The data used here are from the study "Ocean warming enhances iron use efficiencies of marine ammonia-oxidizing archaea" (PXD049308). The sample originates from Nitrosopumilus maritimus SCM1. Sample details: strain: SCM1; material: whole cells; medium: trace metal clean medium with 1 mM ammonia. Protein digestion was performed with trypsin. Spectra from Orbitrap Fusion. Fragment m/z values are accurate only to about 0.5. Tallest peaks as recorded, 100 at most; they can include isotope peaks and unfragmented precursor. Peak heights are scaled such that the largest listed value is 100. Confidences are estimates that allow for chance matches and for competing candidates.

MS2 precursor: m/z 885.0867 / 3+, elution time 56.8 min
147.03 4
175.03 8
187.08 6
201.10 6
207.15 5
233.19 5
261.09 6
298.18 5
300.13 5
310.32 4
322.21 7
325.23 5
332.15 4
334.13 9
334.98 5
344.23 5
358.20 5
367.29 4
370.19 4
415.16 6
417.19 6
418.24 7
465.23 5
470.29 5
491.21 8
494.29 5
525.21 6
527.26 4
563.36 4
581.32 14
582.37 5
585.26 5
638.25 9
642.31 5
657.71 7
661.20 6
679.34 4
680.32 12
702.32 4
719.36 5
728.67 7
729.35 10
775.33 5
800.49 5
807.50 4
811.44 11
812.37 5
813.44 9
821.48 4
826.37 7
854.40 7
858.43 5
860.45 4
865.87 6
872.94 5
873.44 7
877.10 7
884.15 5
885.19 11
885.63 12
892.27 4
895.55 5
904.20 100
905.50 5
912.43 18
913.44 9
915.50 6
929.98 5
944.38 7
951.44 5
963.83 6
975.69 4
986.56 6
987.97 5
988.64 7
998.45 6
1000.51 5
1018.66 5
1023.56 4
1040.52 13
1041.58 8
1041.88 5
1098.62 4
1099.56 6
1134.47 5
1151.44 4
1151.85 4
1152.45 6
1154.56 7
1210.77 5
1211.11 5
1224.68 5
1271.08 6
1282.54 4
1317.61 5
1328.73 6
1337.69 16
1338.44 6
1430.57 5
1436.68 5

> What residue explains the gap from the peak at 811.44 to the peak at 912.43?
The residue mass of threonine (T) is 101.05, which matches the gap of 100.99.

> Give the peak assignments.
y3 +NER at 418.24, y4 +Y at 581.32, y5 +V at 680.32, y6 +M at 811.44, y7 +T at 912.43, y8 +Q at 1040.52, y11 +PSL at 1337.69, b2 +FW at 334.13, b5 +PTF at 679.34, b6 +F at 826.37, y4 isotope at 582.37, y6 isotope at 812.37, y7 isotope at 913.44, y8 isotope at 1041.58

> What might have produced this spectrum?
FWPTFFPYTEPSLQTMVYNER
Chance of being right: 0.99
Could also be: none

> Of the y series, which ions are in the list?
y3, y4, y5, y6, y7, y8 and y11.

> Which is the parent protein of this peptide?
phenylalanine--tRNA ligase (Nmar_1489, A9A4T1), residues 377 to 397.

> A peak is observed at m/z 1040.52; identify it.
m/z 1040.52, ion y8, the last 8 residues (QTMVYNER), charge 1+.

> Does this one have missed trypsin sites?
Zero missed sites.